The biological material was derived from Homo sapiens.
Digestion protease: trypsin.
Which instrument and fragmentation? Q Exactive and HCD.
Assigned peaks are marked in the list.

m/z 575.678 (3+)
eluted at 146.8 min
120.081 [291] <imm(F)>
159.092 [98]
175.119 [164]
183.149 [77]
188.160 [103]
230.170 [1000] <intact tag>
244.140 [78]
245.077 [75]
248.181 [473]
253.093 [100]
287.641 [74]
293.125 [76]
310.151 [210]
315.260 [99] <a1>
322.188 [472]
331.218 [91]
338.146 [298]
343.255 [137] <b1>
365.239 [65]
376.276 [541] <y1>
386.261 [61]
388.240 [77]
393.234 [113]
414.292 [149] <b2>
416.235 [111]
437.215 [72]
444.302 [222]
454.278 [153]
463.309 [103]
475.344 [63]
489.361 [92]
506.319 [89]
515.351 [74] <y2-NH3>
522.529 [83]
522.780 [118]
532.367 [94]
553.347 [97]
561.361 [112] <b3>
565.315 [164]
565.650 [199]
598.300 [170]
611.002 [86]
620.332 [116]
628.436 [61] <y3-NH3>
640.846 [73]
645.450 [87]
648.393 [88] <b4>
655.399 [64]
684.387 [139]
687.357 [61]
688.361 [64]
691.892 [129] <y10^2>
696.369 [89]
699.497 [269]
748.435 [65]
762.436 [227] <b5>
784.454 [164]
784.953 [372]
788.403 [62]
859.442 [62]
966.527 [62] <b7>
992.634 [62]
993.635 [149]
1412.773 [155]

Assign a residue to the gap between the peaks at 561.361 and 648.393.
The distance between the peaks is 87.032, which fits the residue mass of serine (S), 87.032.

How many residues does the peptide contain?
11 residues in total.

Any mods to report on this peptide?
The answer is yes: a TMT 6/10/11-plex tag on the N-terminus and a TMT 6/10/11-plex tag on K11.

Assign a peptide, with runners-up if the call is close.
#1 [+229.1629]-LAFSNFGNLRK[+229.1629] [0.99]

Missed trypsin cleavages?
1: after R10.

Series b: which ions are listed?
b1, b2, b3, b4, b5 and b7.